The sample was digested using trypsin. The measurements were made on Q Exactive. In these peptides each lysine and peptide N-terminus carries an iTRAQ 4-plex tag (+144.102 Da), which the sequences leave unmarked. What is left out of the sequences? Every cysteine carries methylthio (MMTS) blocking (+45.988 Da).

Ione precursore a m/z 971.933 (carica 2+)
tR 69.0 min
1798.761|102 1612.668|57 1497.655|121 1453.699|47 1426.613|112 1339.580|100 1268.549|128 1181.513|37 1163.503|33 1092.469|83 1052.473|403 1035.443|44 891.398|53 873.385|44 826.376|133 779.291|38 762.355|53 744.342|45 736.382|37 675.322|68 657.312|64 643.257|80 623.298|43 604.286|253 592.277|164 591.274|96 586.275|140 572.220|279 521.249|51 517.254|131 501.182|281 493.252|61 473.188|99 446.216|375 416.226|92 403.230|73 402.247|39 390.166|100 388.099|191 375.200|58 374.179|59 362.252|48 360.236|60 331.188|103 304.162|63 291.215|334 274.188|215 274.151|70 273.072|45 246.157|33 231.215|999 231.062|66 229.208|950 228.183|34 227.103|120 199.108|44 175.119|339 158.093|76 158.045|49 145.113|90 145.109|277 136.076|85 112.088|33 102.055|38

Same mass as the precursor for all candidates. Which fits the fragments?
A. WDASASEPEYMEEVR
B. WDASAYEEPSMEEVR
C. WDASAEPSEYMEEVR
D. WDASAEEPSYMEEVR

Answer: A, WDASASEPEYMEEVR. Matched b and y ions by option: 18 for A, 13 for B, 14 for C and 14 for D.

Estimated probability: 0.99
Assignments:
* 102.055 = Imm-E
* 112.088 = Imm-R-NH3
* 136.076 = Imm-Y
* 145.109 = whole tag
* 158.093 = y1-NH3
* 175.119 = y1
* 274.188 = y2
* 331.188 = b1
* 390.166 = PEY internal
* 403.230 = y3
* 446.216 = b2
* 517.254 = b3
* 586.275 = b4-H2O
* 604.286 = b4
* 657.312 = b5-H2O
* 675.322 = b5
* 744.342 = b6-H2O
* 762.355 = b6
* 779.291 = PEYMEE internal
* 826.376 = y6
* 873.385 = b7-H2O
* 891.398 = b7
* 1035.443 = y8-NH3
* 1052.473 = y8
* 1163.503 = y9-H2O
* 1181.513 = y9
* 1268.549 = y10
* 1339.580 = y11
* 1426.613 = y12
* 1497.655 = y13
* 1612.668 = y14